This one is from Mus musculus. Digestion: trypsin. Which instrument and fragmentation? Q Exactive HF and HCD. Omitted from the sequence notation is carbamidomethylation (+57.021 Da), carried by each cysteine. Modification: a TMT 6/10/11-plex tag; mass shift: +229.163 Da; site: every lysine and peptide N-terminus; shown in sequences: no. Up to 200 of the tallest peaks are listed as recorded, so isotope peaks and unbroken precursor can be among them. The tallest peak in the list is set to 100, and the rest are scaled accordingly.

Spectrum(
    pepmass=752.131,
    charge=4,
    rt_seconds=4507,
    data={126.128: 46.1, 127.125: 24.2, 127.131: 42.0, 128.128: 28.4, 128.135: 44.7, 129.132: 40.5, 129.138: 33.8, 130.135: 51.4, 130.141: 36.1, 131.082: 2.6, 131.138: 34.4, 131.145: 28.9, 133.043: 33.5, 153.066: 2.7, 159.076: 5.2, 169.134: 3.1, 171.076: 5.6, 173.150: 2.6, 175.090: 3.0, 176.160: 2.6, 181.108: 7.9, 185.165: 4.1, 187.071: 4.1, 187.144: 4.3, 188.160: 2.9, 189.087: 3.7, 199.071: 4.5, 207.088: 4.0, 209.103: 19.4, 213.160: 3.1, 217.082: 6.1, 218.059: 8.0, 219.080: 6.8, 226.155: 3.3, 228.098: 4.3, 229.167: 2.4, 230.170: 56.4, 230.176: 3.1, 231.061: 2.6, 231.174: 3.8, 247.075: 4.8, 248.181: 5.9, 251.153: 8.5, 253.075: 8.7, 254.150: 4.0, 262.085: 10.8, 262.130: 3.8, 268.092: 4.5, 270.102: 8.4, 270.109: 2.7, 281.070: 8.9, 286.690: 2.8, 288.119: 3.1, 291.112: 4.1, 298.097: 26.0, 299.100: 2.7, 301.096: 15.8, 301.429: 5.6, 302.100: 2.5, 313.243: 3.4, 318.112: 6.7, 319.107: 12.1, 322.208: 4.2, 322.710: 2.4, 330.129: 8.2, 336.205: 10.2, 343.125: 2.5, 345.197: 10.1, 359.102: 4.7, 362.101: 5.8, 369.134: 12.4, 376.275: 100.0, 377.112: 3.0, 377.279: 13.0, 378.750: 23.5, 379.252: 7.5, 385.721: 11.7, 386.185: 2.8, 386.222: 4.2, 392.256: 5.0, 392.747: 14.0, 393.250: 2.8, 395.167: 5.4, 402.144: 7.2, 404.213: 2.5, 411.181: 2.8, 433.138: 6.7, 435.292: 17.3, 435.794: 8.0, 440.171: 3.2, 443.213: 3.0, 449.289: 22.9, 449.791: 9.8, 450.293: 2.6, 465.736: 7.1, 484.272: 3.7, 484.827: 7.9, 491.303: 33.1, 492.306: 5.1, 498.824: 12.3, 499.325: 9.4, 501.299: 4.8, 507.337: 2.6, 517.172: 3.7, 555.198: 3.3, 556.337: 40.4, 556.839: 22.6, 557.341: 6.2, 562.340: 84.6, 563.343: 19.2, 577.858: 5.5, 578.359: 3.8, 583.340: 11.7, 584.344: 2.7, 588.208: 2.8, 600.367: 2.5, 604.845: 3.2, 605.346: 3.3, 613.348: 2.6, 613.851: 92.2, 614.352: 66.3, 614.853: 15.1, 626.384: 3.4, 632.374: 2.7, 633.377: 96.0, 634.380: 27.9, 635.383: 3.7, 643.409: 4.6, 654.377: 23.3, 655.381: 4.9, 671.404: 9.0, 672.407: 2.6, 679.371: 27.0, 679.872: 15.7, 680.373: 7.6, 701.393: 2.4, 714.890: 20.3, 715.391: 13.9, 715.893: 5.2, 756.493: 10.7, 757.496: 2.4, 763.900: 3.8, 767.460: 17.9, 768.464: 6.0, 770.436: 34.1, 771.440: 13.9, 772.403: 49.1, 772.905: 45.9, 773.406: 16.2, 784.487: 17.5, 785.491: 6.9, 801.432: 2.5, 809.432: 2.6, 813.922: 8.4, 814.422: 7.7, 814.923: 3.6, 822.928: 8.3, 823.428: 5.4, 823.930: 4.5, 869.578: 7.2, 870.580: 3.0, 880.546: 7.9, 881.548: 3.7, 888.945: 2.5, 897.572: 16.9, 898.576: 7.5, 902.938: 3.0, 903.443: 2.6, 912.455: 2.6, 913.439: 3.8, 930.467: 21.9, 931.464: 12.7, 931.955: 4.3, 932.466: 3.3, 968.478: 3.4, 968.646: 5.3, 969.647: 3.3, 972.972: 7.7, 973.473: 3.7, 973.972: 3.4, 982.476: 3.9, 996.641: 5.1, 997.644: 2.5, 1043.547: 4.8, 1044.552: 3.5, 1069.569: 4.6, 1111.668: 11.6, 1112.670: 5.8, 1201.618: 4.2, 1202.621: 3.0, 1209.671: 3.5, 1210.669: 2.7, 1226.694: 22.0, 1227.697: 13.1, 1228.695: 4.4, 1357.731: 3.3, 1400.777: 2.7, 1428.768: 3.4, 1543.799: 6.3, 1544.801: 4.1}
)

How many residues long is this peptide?
Number of residues: 23.

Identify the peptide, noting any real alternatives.
1) DRVAILVDDMADTCGTICHAADK - 0.99

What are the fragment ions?
126.128 → tag reporter
127.125 → tag reporter
127.131 → tag reporter
128.128 → tag reporter
128.135 → tag reporter
129.132 → tag reporter
129.138 → tag reporter
130.135 → tag reporter
130.141 → tag reporter
131.082 → int(GT-CO)
131.138 → tag reporter
131.145 → tag reporter
133.043 → imm. C(cam)
159.076 → int(GT)
181.108 → int(HA-CO)
185.165 → int(LV-CO)
187.071 → int(AD)
189.087 → int(DT-CO)
199.071 → int(DT-H2O)
209.103 → int(HA)
213.160 → int(LV)
217.082 → int(DT)
218.059 → int(CG)
219.080 → int(DM-CO)
230.170 → whole tag
231.061 → int(DD)
231.174 → whole tag isotope
247.075 → int(DM)
251.153 → b2^2
262.085 → int(TC)
270.102 → int(CH-CO)
270.109 → int(ADT-H2O)
288.119 → int(ADT)
298.097 → int(CH)
299.100 → int(CH) isotope
301.096 → int(TCG-H2O)
302.100 → int(TCG-H2O) isotope
318.112 → int(DMA)
319.107 → int(TCG)
330.129 → int(VDD)
336.205 → b4^2
345.197 → b1
359.102 → int(DTC-H2O)
362.101 → int(DDM)
369.134 → int(CHA)
376.275 → y1
377.112 → int(DTC)
377.279 → y1 isotope
385.721 → y5^2
386.222 → y5^2 isotope
392.747 → b5^2
393.250 → b5^2 isotope
395.167 → int(HAAD)
411.181 → int(ICH)
433.138 → int(DDMA)
440.171 → int(CHAA)
443.213 → int(LVDD)
449.289 → b6^2
449.791 → b6^2 isotope
450.293 → b6^2 2nd isotope
465.736 → y6^2
484.272 → b2-NH3
491.303 → y2
492.306 → y2 isotope
498.824 → b7^2
499.325 → b7^2 isotope
501.299 → b2
556.337 → b8^2
556.839 → b8^2 isotope
557.341 → b8^2 2nd isotope
562.340 → y3
563.343 → y3 isotope
583.340 → b3-NH3
584.344 → b3-NH3 isotope
600.367 → b3
604.845 → b9-H2O^2
605.346 → b9-H2O^2 isotope
613.851 → b9^2
614.352 → b9^2 isotope
614.853 → b9^2 2nd isotope
633.377 → y4
634.380 → y4 isotope
635.383 → y4 2nd isotope
643.409 → a4
654.377 → b4-NH3
655.381 → b4-NH3 isotope
671.404 → b4
672.407 → b4 isotope
679.371 → b10^2
679.872 → b10^2 isotope
680.373 → b10^2 2nd isotope
714.890 → b11^2
715.391 → b11^2 isotope
715.893 → b11^2 2nd isotope
756.493 → a5
757.496 → a5 isotope
767.460 → b5-NH3
768.464 → b5-NH3 isotope
770.436 → y5
771.440 → y5 isotope
772.403 → b12^2
772.905 → b12^2 isotope
773.406 → b12^2 2nd isotope
784.487 → b5
785.491 → b5 isotope
813.922 → b13-H2O^2
814.422 → b13-H2O^2 isotope
814.923 → b13-H2O^2 2nd isotope
822.928 → b13^2
823.428 → b13^2 isotope
823.930 → b13^2 2nd isotope
869.578 → a6
870.580 → a6 isotope
880.546 → b6-NH3
881.548 → b6-NH3 isotope
897.572 → b6
898.576 → b6 isotope
902.938 → b14^2
903.443 → b14^2 isotope
912.455 → y6-H2O
913.439 → y6-NH3
930.467 → y6
931.464 → y6 isotope
932.466 → y6 2nd isotope
968.646 → a7
969.647 → a7 isotope
972.972 → b16-H2O^2
973.473 → b16-H2O^2 isotope
973.972 → b16-H2O^2 2nd isotope
996.641 → b7
997.644 → b7 isotope
1043.547 → y7
1044.552 → y7 isotope
1111.668 → b8
1112.670 → b8 isotope
1201.618 → y9
1202.621 → y9 isotope
1209.671 → b9-NH3
1210.669 → b9-NH3 isotope
1226.694 → b9
1227.697 → b9 isotope
1228.695 → b9 2nd isotope
1357.731 → b10
1400.777 → a11
1428.768 → b11
1543.799 → b12
1544.801 → b12 isotope

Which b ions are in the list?
b1, b2, b3, b4, b5, b6, b7, b8, b9, b10, b11, b12, b13 and b14.

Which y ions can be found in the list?
y1, y2, y3, y4, y5, y6, y7 and y9.

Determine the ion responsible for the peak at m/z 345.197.
At m/z 345.197 the ion is b1, which denotes the first residue (D), charge 1+.